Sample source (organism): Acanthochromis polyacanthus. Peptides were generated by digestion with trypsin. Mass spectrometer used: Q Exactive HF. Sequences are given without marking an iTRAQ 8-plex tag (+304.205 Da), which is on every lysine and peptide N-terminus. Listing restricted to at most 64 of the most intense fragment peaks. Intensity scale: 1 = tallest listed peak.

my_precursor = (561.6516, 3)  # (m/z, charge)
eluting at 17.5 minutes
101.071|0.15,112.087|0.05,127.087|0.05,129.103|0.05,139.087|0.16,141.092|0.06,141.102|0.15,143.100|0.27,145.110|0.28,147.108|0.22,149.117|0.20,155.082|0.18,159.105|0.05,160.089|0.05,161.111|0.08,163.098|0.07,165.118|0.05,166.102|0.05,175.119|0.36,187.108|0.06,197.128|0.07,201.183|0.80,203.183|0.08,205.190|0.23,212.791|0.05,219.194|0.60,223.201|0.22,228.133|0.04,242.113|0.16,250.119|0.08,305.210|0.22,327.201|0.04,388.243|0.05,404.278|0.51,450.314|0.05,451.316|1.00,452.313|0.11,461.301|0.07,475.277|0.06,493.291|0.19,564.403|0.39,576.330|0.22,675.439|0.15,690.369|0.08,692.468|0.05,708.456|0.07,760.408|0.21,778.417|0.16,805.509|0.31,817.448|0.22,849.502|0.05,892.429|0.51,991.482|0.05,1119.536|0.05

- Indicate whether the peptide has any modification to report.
  None to report.

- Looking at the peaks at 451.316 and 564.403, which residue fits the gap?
  The gap equals 113.087 and corresponds to leucine or isoleucine (L/I), which has a residue mass of 113.084.

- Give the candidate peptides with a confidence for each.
  VGDNSDVQIK, probable

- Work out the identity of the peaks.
  451.316 (y1), 564.403 (y2), 692.468 (y3), 404.278 (b1), 461.301 (b2), 576.330 (b3), 690.369 (b4), 892.429 (b6), 991.482 (b7), 675.439 (y3-NH3), 101.071 (immonium Q), 305.210 (cleaved tag)

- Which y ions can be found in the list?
  y1, y2 and y3.